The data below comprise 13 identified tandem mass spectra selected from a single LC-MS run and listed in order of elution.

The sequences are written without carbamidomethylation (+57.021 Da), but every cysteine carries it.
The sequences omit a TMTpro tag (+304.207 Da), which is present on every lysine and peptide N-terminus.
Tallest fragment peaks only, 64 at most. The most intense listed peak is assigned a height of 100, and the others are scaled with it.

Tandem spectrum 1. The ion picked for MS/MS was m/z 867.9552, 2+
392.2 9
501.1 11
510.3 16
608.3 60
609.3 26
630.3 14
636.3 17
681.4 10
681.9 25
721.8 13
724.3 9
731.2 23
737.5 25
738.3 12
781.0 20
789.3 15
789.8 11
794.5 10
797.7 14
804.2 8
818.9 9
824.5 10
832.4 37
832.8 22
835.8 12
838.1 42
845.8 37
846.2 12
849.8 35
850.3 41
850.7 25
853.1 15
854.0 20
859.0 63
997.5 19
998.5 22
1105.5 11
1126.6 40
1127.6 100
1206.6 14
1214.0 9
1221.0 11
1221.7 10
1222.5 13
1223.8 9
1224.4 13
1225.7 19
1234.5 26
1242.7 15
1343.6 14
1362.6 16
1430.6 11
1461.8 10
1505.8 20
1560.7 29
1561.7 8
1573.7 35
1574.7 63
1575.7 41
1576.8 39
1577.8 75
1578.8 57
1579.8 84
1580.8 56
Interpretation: STDEEGSTIHVVR via the M+1 peak
Certainty: confident
Mods: only the fixed ones
Stretches of unproven order: T2-D3, E5-S7, T8-I9, H10-R13
Annotation: y4 (510.3), y6 (724.3), y9 (997.5), y10 (1126.6), b1 (392.2), b3 (608.3), b4 (737.5), y7-NH3 (794.5), b9-H2O (1206.6), b10-H2O (1343.6), b3 M+1 (609.3), b4 M+1 (738.3)

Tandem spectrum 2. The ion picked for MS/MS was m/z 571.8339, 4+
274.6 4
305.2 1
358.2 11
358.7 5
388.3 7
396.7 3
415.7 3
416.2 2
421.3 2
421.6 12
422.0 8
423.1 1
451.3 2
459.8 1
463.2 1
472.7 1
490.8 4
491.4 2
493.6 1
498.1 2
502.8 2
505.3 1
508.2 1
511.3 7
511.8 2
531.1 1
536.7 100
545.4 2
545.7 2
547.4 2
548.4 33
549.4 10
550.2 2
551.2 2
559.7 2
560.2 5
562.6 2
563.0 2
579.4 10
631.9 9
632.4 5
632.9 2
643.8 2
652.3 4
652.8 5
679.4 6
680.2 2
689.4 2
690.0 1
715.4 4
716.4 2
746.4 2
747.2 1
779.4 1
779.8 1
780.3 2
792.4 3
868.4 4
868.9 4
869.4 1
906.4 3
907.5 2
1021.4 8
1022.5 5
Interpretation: SASELNDPNAKPK via the M+1 peak
Certainty: confident
Mods: only the fixed ones
Stretches of unproven order: S1-E4, P8-A10, P12-K13
Annotation: y2 (548.4), y3^2 (490.8), y6^2 (631.9), y6^3 (421.6), y7^2 (689.4), b4 (679.4), b5 (792.4), b6 (906.4), b7 (1021.4), b7^2 (511.3), b10^2 (652.3), b11^2 (868.4), y2 M+1 (549.4), b4 M+1 (680.2), b6 M+1 (907.5), b7 M+1 (1022.5)

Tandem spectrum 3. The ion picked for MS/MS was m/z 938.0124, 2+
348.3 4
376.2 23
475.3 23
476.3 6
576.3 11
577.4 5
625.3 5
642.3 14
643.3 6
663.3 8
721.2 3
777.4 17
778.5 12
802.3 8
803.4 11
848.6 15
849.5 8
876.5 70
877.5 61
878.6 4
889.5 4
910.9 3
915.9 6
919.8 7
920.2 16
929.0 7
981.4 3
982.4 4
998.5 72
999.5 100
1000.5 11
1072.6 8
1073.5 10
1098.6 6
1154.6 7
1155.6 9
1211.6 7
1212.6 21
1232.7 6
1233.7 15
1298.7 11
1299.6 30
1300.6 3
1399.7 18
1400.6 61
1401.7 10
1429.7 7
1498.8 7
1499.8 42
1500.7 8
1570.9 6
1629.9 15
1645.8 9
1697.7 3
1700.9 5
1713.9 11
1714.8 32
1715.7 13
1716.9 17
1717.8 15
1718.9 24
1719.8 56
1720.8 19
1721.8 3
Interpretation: AVTSGGVPVCPVAEAR via the M+1 peak
Certainty: confident
Mods: only the fixed ones
Stretches of unproven order: P8-V9, P11-A13, E14-R16
Annotation: y6 (642.3), y7 (802.3), y9 (998.5), y11 (1154.6), y12 (1211.6), y13 (1298.7), y14 (1399.7), y15 (1498.8), b1 (376.2), b2 (475.3), b3 (576.3), b4 (663.3), b6 (777.4), b7 (876.5), b9 (1072.6), b10 (1232.7), b13 (1499.8), y6-NH3 (625.3), y9-NH3 (981.4), a1 (348.3), a7 (848.6), b2 M+1 (476.3), b3 M+1 (577.4), y6 M+1 (643.3), b13 M+1 (1500.7)

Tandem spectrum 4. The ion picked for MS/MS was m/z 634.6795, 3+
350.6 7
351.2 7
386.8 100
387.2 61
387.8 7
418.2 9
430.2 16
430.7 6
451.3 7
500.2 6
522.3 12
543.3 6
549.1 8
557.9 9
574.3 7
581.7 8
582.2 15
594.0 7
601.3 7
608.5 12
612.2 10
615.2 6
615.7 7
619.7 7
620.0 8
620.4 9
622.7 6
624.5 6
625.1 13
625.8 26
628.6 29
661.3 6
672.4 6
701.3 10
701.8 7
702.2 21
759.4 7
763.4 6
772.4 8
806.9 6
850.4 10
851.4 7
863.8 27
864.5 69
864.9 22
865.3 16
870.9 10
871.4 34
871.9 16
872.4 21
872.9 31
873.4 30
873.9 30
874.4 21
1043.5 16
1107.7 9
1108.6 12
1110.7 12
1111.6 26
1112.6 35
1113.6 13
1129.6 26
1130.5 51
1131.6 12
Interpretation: RVPDSPWSATPIDR via the M+1 peak
Certainty: confident
Mods: only the fixed ones
Stretches of unproven order: R1-P3, P6-W7, P11-D13
Annotation: y4 (500.2), y5 (601.3), y6 (672.4), y7 (759.4), y10 (1129.6), y11^2 (622.7), b4 (772.4), b4^2 (386.8), b5^2 (430.2), b8^2 (615.7), b10^2 (701.3), b13^2 (864.5), b2-NH3 (543.3), precursor-H2O^3 (628.6)

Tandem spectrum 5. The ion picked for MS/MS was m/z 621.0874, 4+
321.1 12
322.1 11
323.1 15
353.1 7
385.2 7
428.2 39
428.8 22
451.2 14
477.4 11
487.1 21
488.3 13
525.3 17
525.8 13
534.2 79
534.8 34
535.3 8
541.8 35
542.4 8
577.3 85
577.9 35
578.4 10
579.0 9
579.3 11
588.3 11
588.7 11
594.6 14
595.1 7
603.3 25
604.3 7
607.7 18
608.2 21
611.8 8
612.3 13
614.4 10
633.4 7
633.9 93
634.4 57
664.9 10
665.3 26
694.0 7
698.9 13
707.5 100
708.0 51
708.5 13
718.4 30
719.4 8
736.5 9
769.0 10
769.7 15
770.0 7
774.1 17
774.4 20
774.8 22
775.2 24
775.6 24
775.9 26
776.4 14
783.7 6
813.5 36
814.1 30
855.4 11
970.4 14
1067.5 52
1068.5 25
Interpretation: SKEEAIFPDHDDTLVR via the M+1 peak
Certainty: confident
Mods: only the fixed ones
Stretches of unproven order: S1-E4, D12-V15
Annotation: y5 (603.3), y6 (718.4), y7 (855.4), y7^2 (428.2), y8 (970.4), y9 (1067.5), y9^2 (534.2), y10^2 (608.2), b4^2 (541.8), b5^2 (577.3), b6^2 (633.9), b7^2 (707.5), b9^2 (813.5), b15^3 (769.7), y5 M+1 (604.3), y6 M+1 (719.4), y9 M+1 (1068.5)

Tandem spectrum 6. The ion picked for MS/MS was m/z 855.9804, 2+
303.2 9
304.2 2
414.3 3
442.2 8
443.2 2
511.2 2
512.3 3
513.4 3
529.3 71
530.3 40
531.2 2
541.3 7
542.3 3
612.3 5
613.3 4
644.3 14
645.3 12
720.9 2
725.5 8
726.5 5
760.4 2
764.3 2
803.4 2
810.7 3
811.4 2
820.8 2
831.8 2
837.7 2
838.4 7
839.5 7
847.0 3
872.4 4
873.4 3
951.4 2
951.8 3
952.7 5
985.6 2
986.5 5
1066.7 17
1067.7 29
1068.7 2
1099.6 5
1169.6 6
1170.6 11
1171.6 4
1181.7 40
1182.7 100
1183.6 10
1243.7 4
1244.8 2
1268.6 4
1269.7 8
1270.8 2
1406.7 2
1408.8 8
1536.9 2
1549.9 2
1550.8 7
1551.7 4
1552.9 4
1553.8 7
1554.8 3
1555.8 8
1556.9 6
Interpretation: HVALLLDDPEQR via the M+1 peak
Certainty: fairly confident
Alternative assignments: HVALLLDDPEQ[Deamidated]R (doubtful)
The extra dalton could be deamidation or an isotope peak.
Mods: only the fixed ones
Stretches of unproven order: L6-D7, P9-E10, Q11-R12
Annotation for the leading candidate: y2 (303.2), y4 (529.3), y5 (644.3), y7 (872.4), y8 (985.6), y10 (1169.6), y11 (1268.6), b1 (442.2), b2 (541.3), b3 (612.3), b4 (725.5), b5 (838.4), b7 (1066.7), b8 (1181.7), y4-NH3 (512.3), a5 (810.7), b1 M+1 (443.2), b2 M+1 (542.3), b4 M+1 (726.5)

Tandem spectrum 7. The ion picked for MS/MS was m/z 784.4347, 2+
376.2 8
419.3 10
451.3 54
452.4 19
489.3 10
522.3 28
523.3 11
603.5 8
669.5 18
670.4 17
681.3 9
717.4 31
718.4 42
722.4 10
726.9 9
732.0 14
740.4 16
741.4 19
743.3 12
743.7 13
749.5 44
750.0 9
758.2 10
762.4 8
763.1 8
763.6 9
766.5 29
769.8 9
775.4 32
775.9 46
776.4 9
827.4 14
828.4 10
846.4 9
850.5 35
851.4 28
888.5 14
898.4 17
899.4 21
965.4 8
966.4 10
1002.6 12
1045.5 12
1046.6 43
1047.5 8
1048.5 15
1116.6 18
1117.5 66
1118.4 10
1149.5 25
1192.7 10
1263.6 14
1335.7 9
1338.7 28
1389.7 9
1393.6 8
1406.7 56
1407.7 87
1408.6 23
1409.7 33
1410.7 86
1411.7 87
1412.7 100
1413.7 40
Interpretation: NTCFAFAK via the M+1 peak
Certainty: fairly confident
Mods: only the fixed ones
Stretches of unproven order: T2-F4
Annotation: y1 (451.3), y2 (522.3), y3 (669.5), y4 (740.4), b1 (419.3), b4 (827.4), b5 (898.4), b6 (1045.5), b7 (1116.6), precursor-H2O^2 (775.4), precursor-NH3^2 (775.9), y1 M+1 (452.4), y2 M+1 (523.3)

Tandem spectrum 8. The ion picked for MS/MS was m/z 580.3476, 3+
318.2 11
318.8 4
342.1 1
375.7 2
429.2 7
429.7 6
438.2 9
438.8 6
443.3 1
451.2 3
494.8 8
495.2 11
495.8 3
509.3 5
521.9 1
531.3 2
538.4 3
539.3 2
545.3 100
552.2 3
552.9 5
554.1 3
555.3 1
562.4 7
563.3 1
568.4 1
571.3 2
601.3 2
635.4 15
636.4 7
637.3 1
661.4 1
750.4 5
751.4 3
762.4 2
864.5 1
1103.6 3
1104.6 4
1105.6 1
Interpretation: ADAVTILDPSK via the M+1 peak
Certainty: confident
Mods: only the fixed ones
Stretches of unproven order: A1-A3, V4-T5
Annotation: y1 (451.2), y2 (538.4), y3 (635.4), y3^2 (318.2), y4 (750.4), y4^2 (375.7), b3 (562.4), b5 (762.4), b6^2 (438.2), b7^2 (495.2), b8 (1103.6), b8^2 (552.2), b3-NH3 (545.3), b6-H2O^2 (429.2), b3 M+1 (563.3), y3 M+1 (636.4), y4 M+1 (751.4)

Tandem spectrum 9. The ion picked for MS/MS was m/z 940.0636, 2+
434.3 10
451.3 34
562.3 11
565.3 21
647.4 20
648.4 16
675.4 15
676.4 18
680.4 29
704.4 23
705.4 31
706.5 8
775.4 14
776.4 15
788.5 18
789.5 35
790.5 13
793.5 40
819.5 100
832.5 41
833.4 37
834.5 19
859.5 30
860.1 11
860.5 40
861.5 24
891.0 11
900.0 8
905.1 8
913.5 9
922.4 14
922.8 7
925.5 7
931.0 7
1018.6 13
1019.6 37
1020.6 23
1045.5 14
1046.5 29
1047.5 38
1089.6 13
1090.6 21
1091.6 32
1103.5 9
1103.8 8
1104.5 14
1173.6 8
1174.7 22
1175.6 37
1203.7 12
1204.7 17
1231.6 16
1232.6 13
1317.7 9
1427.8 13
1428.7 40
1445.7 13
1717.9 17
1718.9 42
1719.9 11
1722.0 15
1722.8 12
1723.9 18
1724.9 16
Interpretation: EQLLAWGAGPVK via the M+2 peak
Certainty: fairly confident
Mods: only the fixed ones
Stretches of unproven order: G9-V11
Annotation: y1 (451.3), y4 (704.4), y5 (775.4), y6 (832.5), y7 (1018.6), y8 (1089.6), b1 (434.3), b2 (562.3), b3 (675.4), b4 (788.5), b5 (859.5), b6 (1045.5), b8 (1173.6), a3 or y3 (647.4), precursor-NH3^2 (931.0)

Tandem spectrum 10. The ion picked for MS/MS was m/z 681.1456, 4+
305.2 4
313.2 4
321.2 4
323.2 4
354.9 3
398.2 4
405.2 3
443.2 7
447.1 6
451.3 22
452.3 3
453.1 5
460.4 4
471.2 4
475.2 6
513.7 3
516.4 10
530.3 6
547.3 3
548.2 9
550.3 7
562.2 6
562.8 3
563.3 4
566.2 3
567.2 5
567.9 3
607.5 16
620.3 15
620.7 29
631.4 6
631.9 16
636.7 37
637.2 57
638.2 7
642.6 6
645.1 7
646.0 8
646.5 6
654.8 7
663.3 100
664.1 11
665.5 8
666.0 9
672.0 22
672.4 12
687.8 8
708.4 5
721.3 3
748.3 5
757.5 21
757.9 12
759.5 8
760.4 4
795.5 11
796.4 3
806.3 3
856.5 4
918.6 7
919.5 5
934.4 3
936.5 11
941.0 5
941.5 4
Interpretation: GWVTAVCNSITKSTGVK via the M+1 peak
Certainty: fairly confident
Mods: only the fixed ones
Stretches of unproven order: G1-W2, V3-T4, A5-V6, C7-K12
Annotation: y1 (451.3), y2 (550.3), y3 (607.5), y4 (708.4), y5 (795.5), b2 (548.2), b4 (748.3), b6 (918.6), b2-H2O (530.3), y1 M+1 (452.3), y5 M+1 (796.4)

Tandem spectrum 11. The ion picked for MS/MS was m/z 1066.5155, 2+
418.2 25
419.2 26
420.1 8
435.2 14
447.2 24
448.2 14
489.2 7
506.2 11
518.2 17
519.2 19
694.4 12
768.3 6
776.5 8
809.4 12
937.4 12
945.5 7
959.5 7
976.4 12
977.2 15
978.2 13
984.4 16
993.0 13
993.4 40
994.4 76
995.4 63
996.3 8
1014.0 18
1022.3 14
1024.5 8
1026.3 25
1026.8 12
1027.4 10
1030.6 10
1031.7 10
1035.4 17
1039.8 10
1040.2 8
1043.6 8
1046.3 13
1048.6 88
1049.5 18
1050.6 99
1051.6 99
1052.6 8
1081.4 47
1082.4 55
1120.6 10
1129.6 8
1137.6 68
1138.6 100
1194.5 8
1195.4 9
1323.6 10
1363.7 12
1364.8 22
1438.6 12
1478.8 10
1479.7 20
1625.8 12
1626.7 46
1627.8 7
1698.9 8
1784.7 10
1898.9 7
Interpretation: EFLDQISPEDFGTNSQ via the M+1 peak
Certainty: fairly confident
Alternative assignments: EFLDQ[Deamidated]ISPEDFGTNSQ (doubtful)
The extra dalton could be deamidation or an isotope peak.
Mods: only the fixed ones
Stretches of unproven order: E1-L3, P8-E9, G12-Q16
Annotation for the leading candidate: y5 (506.2), y7 (768.3), y9 (994.4), y10 (1081.4), y11 (1194.5), b3 (694.4), b4 (809.4), b5 (937.4), b6 (1050.6), b7 (1137.6), b9 (1363.7), b10 (1478.8), b11 (1625.8), y5-NH3 (489.2), y9-H2O (976.4), b7-NH3 (1120.6)

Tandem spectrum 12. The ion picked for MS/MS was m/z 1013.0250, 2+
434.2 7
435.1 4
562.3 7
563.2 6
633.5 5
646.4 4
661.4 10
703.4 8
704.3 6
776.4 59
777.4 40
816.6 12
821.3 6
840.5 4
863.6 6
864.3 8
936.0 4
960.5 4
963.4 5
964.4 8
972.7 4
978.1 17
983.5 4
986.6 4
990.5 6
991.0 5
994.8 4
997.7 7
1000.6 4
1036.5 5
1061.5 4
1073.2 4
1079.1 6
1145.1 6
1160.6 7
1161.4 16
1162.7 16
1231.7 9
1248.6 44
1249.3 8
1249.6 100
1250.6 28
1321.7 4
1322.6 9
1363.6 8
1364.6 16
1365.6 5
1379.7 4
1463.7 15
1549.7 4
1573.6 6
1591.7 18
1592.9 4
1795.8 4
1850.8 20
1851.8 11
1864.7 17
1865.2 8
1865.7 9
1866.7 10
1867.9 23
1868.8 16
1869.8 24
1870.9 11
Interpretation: EQVDSPTFLGGLWDR via the M+1 peak
Certainty: confident
Mods: only the fixed ones
Stretches of unproven order: F8-L9, G11-R15
Annotation: y5 (646.4), y6 (703.4), y8 (963.4), y10 (1161.4), y11 (1248.6), y12 (1363.6), b1 (434.2), b2 (562.3), b3 (661.4), b4 (776.4), b6 (960.5), b7 (1061.5), b9 (1321.7), y14-NH3 (1573.6), a3 (633.5)

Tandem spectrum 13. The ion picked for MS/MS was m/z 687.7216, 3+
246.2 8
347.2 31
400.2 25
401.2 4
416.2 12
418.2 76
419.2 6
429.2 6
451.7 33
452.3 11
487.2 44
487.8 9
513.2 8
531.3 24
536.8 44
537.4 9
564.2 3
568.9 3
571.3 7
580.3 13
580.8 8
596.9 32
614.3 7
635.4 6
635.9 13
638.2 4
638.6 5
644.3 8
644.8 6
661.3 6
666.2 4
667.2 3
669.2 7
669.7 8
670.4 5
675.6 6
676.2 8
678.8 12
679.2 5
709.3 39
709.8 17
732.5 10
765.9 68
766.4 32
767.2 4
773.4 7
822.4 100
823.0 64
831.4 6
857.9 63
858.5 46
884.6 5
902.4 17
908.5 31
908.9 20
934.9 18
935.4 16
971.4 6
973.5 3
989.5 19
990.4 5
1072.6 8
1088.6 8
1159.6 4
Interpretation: GIDAAVAAVSEELLATAR
Certainty: confident
Mods: only the fixed ones
Stretches of unproven order: G1-A4, A17-R18
Annotation: y2 (246.2), y3 (347.2), y4 (418.2), y5 (531.3), y6 (644.3), y7 (773.4), y8 (902.4), y9 (989.5), y10 (1088.6), b4 (661.3), b5 (732.5), b6 (831.4), b6^2 (416.2), b8 (973.5), b9 (1072.6), b9^2 (536.8), b11^2 (644.8), b12^2 (709.3), b13^2 (765.9), b14^2 (822.4), b15^2 (857.9), b16^2 (908.5), y4-H2O (400.2), y5-H2O (513.2), y9-H2O (971.4), b11-H2O^2 (635.9), y8^2 or b7^2 (451.7), y11^2 or b10^2 (580.3), b17-H2O^2 or b17-NH3^2 (935.4), y4 M+1 (419.2), y9 M+1 (990.4)

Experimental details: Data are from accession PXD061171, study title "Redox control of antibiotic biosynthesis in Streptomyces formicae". Sample from Streptomyces formicae. Experimental condition: material: whole-cell biomass; medium: SFM agar; time: 5 days growth. Protein digestion was performed with trypsin. Fragment spectra were generated by CID and measured on Orbitrap Eclipse. Low-resolution MS/MS; allow 0.5 m/z on fragment masses.